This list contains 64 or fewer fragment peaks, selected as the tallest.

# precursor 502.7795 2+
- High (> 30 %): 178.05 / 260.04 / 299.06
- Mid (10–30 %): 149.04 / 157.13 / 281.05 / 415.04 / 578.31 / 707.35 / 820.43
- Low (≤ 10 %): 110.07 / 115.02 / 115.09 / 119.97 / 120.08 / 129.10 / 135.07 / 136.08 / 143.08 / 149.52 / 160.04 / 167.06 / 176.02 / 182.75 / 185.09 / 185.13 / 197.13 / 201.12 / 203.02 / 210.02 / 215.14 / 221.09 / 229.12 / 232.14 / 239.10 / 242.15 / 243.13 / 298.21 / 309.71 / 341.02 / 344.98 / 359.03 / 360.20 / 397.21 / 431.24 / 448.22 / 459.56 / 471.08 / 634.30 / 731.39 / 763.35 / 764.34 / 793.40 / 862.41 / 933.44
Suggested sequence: ALLEFAQGR (99%)
Chemical formula: C45H73N13O13
Monoisotopic mass: 1003.5451 Da
Intensity explained: 19%
Protein match: DNA-directed RNA polymerase, mitochondrial (POLRMT, O00411)
Residues: 823-831
Observed mass: 1003.544 Da
Order not shown by the fragments: A1-L2, G8-R9
Assigned peaks:
578.31 → y5
707.35 → y6
820.43 → y7
157.13 → a2
185.13 → b2
120.08 → immonium F
431.24 → y4
298.21 → b3
360.20 → y3
232.14 → y2

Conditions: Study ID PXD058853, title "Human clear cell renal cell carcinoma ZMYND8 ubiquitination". The analysed material came from Homo sapiens. Sample conditions: strain: HEK293T; material: cell lysate immunoprecipitate; genotype: overexpression of tagged ZMYND8, ubiquitin and SPOP. Enzyme used for proteolysis: trypsin. Data were collected on LTQ Orbitrap Elite. Peaks come from MaxQuant's processed lists, in which most multiply charged fragments are given as 1+.